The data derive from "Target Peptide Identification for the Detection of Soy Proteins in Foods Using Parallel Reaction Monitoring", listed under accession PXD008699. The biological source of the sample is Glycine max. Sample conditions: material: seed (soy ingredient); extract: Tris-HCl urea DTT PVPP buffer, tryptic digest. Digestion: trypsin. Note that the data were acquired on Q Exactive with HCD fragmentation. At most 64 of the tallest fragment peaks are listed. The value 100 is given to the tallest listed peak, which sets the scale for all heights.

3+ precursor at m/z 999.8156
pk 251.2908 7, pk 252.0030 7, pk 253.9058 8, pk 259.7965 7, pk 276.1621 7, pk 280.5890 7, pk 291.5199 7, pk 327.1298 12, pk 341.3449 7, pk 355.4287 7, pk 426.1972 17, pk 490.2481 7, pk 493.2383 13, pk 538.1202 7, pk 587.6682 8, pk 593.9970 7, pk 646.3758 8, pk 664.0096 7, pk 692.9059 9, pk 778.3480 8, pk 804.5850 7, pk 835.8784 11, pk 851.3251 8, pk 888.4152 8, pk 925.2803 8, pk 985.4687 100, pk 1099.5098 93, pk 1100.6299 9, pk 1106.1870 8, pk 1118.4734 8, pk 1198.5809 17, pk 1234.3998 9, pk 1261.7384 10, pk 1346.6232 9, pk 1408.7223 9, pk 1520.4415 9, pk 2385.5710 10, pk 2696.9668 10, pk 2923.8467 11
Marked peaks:
  888.42 y8
  985.47 y9 +P
  493.24 y9++
  1099.51 y10 +N
  1198.58 y11 +V
  1408.72 y13 +PL
  327.13 b3 +(pyro)-QSQ
  426.20 b4 +V
  1346.62 b12
Shortlist: {"(pyro)-QSQVSELKYEGNWGPLVNPESQQGSPR": "90%"}
Molecular formula: C130H197N37O45 | Calculated monoisotopic mass: 2996.4264 Da | Bond coverage: 8 of 26 | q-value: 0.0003 | Protein's organism: Glycine max